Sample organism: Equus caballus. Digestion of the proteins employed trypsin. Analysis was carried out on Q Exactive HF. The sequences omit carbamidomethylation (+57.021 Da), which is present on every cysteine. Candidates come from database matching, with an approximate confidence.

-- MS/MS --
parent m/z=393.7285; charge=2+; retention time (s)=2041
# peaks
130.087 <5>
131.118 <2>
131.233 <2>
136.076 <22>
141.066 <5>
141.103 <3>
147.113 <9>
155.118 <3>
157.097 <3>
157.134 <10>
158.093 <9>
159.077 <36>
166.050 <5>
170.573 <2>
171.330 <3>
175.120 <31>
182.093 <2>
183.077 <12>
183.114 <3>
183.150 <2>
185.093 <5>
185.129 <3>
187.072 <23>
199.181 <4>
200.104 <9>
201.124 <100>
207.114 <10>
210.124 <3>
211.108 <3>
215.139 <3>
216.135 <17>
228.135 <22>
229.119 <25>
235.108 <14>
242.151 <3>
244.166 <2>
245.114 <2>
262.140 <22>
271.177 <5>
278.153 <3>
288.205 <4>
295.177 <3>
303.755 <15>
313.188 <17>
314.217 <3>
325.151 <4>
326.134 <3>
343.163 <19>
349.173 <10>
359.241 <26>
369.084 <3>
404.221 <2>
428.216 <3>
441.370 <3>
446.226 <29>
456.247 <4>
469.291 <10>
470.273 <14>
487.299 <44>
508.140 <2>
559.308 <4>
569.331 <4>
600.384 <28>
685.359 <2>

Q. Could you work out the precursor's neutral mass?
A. 785.442 Da, obtained as 2 × (m/z − 1.00728).

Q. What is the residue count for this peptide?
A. Number of residues: 7.

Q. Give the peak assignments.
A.
y1: 175.120
y2: 288.205
y3: 359.241
y4: 487.299
y5: 600.384
b2: 187.072
b4: 428.216
y1-NH3: 158.093
y2-NH3: 271.177
y4-H2O: 469.291
y4-NH3: 470.273
a2: 159.077
internal LQA: 313.188

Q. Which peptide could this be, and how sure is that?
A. GELQALR, probability 98%